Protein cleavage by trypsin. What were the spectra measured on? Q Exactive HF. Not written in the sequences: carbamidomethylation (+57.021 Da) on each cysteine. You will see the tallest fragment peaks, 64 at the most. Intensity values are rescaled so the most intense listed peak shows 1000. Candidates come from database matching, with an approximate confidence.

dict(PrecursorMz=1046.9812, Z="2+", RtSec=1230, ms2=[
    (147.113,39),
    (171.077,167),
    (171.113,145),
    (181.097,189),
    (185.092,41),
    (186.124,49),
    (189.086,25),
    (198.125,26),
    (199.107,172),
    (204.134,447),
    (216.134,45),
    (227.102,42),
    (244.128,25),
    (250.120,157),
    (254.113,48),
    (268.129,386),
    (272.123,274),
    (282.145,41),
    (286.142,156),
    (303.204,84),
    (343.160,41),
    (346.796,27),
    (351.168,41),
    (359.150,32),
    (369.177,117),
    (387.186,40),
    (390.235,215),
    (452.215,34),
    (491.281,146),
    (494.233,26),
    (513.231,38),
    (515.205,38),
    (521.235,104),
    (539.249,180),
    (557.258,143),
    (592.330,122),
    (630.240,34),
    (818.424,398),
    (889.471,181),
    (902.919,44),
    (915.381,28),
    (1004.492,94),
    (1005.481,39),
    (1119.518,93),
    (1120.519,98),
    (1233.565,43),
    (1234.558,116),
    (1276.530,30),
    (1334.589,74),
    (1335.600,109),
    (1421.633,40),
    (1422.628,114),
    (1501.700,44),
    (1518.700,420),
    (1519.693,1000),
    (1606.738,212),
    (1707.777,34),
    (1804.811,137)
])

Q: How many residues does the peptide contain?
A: A total of 21 residues.

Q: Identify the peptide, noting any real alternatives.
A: STTPTSPSTNDDAPETTSVGK, 99%

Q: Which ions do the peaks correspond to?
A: y1 at 147.113, b2-H2O at 171.077, internal TP-CO at 171.113, internal TP-H2O at 181.097, internal SP at 185.092, y2-H2O at 186.124, b2 at 189.086, internal TP at 199.107, y2 at 204.134, internal PE at 227.102, internal SVG at 244.128, internal PTS-H2O at 268.129, b3-H2O at 272.123, internal PTS at 286.142, y3 at 303.204, b4-H2O at 369.177, b4 at 387.186, y4 at 390.235, y5 at 491.281, y10-NH3++ at 494.233, b6-H2O at 557.258, y6 at 592.330, internal PSTNDD at 630.240, y8 at 818.424, y9 at 889.471, y10 at 1004.492, y11 at 1119.518, y11 isotope at 1120.519, y12 at 1233.565, y13 at 1334.589, y13 isotope at 1335.600, y14 at 1421.633, y15 at 1518.700

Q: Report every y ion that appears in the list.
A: y1, y2, y3, y4, y5, y6, y8, y9, y10, y11, y12, y13, y14 and y15.

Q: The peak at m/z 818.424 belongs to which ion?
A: m/z 818.424 is due to y8, that is, the last 8 residues (PETTSVGK), charge 1+.

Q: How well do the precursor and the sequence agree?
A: We calculate m/z 1046.9795, so the error is +1.6 ppm.

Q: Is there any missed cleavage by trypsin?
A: Zero missed sites.